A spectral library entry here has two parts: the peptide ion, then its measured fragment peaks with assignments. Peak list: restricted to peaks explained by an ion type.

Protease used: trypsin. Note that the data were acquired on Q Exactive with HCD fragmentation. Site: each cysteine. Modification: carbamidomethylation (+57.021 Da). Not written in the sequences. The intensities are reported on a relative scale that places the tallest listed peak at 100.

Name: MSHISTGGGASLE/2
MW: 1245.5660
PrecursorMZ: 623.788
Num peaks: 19
86.097 100 immonium L/I
102.055 8 immonium E
110.071 6 immonium H
130.049 8 y1-18
148.060 44 y1
216.097 15 TGG internal
261.144 38 y2
356.137 16 b3
441.203 10 b10-18^2
469.221 18 b4
484.715 24 b11-18^2
493.719 9 b11^2
556.252 7 b5
771.340 8 b8
828.360 17 b9
899.398 25 b10
968.420 52 b11-18
986.433 36 b11
1099.517 6 b12
Confidence: firm